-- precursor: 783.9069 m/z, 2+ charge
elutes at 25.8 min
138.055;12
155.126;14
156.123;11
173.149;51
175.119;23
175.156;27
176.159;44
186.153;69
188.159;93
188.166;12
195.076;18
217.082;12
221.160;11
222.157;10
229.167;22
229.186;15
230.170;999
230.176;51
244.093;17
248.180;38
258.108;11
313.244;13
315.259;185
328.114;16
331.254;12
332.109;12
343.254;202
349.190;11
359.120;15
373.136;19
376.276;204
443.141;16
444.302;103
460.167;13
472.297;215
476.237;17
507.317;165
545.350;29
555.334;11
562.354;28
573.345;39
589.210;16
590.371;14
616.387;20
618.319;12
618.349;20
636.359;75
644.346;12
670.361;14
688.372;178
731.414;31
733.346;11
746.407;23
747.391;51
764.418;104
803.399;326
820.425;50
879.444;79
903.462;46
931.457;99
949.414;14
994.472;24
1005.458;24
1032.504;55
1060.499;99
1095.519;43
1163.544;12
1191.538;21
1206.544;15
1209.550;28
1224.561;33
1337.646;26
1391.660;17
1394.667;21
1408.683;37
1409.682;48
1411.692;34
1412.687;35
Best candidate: [+229.1629]-LETDDQEMK[+229.1629]
Chance of being right: 99%
Close rivals: none
Mods: a TMT 6/10/11-plex tag on the N-terminus and a TMT 6/10/11-plex tag on K9; Elemental formula: C60[13C]8H113N13[15N]2O24S; Source protein: Calcium/calmodulin-dependent protein kinase type IV (Camk4, P13234); Protein's organism: Rattus norvegicus; Neutral mass: 1565.799 Da; Order not fixed by the main ion series: none
Peaks accounted for: 376.276 [y(1)]; 507.317 [y(2)]; 636.359 [y(3)]; 764.418 [y(4)]; 879.444 [y(5)]; 994.472 [y(6)]; 1095.519 [y(7)]; 1224.561 [y(8)]; 343.254 [b(1)]; 472.297 [b(2)]; 573.345 [b(3)]; 688.372 [b(4)]; 803.399 [b(5)]; 931.457 [b(6)]; 1060.499 [b(7)]; 1191.538 [b(8)]; 618.349 [y(3)-H2O]; 746.407 [y(4)-H2O]; 747.391 [y(4)-NH3]; 1206.544 [y(8)-H2O]; 555.334 [b(3)-H2O]; 670.361 [b(4)-H2O]; 315.259 [a(1)]; 444.302 [a(2)]; 545.350 [a(3)]; 903.462 [a(6)]; 1032.504 [a(7)]; 1163.544 [a(8)]; 217.082 [int. TD]; 244.093 [int. DQ]; 258.108 [int. QE]; 332.109 [int. TDD]; 359.120 [int. DDQ]; 373.136 [int. DQE]; 460.167 [int. TDDQ]; 230.170 [cleaved tag]

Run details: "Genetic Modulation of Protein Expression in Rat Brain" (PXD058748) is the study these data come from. Biological source: Rattus norvegicus. Recorded for this sample: material: whole brain. The protease here was trypsin. The instrument in this experiment was Orbitrap Fusion; ions were fragmented by HCD.